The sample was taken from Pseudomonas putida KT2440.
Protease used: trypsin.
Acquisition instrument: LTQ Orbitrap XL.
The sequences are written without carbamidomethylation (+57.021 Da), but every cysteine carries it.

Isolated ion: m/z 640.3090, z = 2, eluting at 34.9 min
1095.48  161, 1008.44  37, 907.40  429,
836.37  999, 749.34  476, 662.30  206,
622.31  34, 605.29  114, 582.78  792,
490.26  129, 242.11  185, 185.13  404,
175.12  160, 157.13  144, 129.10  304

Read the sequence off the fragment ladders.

In neutral form, the 2+ precursor at m/z 640.3090 has a mass of 1278.603 Da.

y ladder from the C-terminus, baseline water + proton = 19.018:
y1 175.12: +156.10 = R
y? 490.26: +315.14 = a gap (could be E + W, in either order)
y? 605.29: +115.03 = D
y? 662.30: +57.01 = G
y? 749.34: +87.04 = S
y? 836.37: +87.03 = S
y? 907.40: +71.03 = A
y? 1008.44: +101.04 = T
y? 1095.48: +87.04 = S
Difference between MH+ and the last y ion: 184.13 = a gap (could be A + L/I, in either order)

Putting the steps together: [184.13 Da]STASSGD[315.14 Da]R. This is not a full sequence.

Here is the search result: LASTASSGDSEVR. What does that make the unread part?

184.13 Da is LA, whose residues add up to 184.121.
315.14 Da is SEV, whose residues add up to 315.143.
Calculated mass 1278.605 Da; observed 1278.603 Da.

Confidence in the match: secure, 99%
Ions assigned: 836.37 is y8, 749.34 is y7, 907.40 is y9, 185.13 is b2, 662.30 is y6, 1095.48 is y11, 175.12 is y1, 157.13 is a2, 490.26 is y4, 605.29 is y5, 1008.44 is y10